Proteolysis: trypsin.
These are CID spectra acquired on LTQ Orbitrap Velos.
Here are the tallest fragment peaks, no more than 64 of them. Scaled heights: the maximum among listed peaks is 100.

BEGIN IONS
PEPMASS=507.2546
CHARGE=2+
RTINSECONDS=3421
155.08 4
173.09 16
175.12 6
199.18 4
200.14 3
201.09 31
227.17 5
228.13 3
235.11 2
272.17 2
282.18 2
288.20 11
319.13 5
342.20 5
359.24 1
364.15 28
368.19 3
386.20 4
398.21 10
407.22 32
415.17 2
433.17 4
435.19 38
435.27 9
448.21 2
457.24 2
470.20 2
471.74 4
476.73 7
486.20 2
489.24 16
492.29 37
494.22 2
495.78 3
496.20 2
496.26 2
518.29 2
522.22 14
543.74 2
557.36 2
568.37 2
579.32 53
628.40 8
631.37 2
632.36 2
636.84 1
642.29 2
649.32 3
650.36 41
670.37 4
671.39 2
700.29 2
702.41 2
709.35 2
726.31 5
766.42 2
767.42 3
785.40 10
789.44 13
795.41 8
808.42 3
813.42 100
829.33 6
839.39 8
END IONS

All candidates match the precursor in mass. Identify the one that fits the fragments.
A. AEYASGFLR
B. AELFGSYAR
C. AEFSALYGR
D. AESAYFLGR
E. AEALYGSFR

A, that is, AEYASGFLR. Per candidate, the matched b and y ions number 15 for A, 6 for B, 8 for C, 8 for D and 6 for E.

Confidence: 0.99
Marked peaks: 173.09 (a2), 175.12 (y1), 201.09 (b2), 235.11 (YA internal), 288.20 (y2), 364.15 (b3), 398.21 (y7-18^2), 407.22 (y7^2), 435.19 (b4), 435.27 (y3), 471.74 (y8^2), 492.29 (y4), 522.22 (b5), 579.32 (y5), 650.36 (y6), 726.31 (b7), 795.41 (y7-18), 813.42 (y7), 839.39 (b8)